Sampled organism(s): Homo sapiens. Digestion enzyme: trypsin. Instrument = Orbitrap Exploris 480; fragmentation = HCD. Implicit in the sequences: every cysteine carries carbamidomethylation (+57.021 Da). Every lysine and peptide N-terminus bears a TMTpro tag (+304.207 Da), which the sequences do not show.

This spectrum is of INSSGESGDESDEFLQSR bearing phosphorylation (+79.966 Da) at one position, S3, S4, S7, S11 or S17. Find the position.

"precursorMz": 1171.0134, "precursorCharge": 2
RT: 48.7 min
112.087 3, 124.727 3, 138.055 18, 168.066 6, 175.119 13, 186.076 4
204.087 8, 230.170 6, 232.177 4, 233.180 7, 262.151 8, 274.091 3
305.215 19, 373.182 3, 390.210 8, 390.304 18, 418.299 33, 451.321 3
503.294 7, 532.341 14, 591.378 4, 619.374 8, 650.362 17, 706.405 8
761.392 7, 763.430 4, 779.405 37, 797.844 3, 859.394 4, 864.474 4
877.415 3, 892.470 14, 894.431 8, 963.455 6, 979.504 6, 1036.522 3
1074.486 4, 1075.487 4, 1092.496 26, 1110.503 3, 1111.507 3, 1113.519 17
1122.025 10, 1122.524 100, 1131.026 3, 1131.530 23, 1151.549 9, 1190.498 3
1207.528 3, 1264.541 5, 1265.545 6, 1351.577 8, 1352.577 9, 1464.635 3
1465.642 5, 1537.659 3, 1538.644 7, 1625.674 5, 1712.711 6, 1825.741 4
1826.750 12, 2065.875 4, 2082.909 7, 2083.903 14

The site is S11, that is, INSSGESGDES[Phospho]DEFLQSR. The site that agrees with b7 at 979.504, b8 at 1036.522 and b9 at 1151.549 is S11 and not S7. Supporting ion data: y3 at 390.210, y5 at 650.362 and y6 at 779.405. Fit: S11, not S17. b4 at 706.405, b6 at 892.470 and b9 at 1151.549 can be matched with the modification on S11, but not with it on S4.

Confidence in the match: 99%
Annotated peaks:
- immonium R-NH3, 112.087
- y1, 175.119
- y2, 262.151
- cleaved tag, 305.215
- y3-NH3, 373.182
- y3, 390.210
- a1, 390.304
- b1, 418.299
- y4, 503.294
- b2, 532.341
- a3, 591.378
- b3, 619.374
- y5, 650.362
- b4, 706.405
- y6-H2O, 761.392
- b5, 763.430
- y6, 779.405
- a6, 864.474
- b6, 892.470
- y7, 894.431
- y8-H3PO4, 963.455
- b7, 979.504
- b8, 1036.522
- y9-H3PO4, 1092.496
- precursor-H3PO4++, 1122.025
- b9, 1151.549
- y10-H3PO4, 1207.528
- y11-H3PO4, 1264.541
- y11-H3PO4 M+1, 1265.545
- y12-H3PO4, 1351.577
- y12-H3PO4 M+1, 1352.577
- b12-H3PO4, 1464.635
- b12-H3PO4 M+1, 1465.642
- y17-H3PO4, 1825.741